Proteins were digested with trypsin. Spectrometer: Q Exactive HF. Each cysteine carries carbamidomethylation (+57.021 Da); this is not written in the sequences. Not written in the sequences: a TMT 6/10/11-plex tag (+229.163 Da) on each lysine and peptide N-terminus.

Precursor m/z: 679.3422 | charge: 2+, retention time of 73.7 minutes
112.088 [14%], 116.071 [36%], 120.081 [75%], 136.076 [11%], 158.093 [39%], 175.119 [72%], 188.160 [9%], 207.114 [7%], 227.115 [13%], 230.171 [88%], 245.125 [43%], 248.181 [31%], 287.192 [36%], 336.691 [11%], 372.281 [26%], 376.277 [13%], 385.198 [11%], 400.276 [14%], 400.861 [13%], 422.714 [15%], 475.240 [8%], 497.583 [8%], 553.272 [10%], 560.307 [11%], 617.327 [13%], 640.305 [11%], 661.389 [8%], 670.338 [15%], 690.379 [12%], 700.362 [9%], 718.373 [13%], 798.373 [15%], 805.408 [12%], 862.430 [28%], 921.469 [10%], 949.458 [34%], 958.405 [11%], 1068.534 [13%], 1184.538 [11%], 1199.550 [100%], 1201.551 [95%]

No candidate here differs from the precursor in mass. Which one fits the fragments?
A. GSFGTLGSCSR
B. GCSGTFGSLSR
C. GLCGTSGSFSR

The answer is C, GLCGTSGSFSR. Matching the b and y ions to the spectrum gives 2 for A, 2 for B and 13 for C.

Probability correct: 99%
Peak assignments:
- immonium R-NH3, 112.088
- immonium F, 120.081
- y1-NH3, 158.093
- y1, 175.119
- cleaved tag, 230.171
- y2-NH3, 245.125
- b1, 287.192
- a2, 372.281
- b2, 400.276
- y5, 553.272
- b3, 560.307
- b4, 617.327
- y6, 640.305
- prec-H2O(2+), 670.338
- a5, 690.379
- b5-H2O, 700.362
- b5, 718.373
- y8, 798.373
- b6, 805.408
- b7, 862.430
- a8, 921.469
- b8, 949.458
- y9, 958.405